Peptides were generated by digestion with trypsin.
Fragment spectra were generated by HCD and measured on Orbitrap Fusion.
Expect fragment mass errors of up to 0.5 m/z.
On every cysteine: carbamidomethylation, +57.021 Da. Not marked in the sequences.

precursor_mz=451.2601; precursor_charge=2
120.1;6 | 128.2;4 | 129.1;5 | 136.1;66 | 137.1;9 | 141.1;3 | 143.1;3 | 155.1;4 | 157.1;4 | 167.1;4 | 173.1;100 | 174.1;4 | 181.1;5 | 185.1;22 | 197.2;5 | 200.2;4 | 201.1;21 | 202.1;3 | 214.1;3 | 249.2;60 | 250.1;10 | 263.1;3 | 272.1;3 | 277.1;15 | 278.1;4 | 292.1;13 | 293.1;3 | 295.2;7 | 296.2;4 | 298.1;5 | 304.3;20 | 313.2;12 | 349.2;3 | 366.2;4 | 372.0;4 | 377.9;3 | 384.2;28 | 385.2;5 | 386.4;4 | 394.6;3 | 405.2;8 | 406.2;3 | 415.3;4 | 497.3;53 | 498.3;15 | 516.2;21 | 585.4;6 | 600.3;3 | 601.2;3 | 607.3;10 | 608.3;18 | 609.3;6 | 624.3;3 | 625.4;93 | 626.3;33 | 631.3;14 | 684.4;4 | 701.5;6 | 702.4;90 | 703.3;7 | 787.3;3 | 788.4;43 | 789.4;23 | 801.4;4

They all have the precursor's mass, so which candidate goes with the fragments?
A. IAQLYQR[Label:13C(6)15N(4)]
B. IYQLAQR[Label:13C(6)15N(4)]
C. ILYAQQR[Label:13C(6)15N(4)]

The answer is B.

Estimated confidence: 99%
Fragment ions: imm(Y) 136.1, y1-H2O 167.1, y1 185.1, a2 249.2, b2 277.1, y2-H2O 295.2, y2 313.2, y3-H2O 366.2, y3 384.2, y3 isotope 385.2, b3 405.2, y4 497.3, y4 isotope 498.3, y5-H2O 607.3, y5-NH3 608.3, y5-NH3 isotope 609.3, y5 625.4, y5 isotope 626.3, y6 788.4, y6 isotope 789.4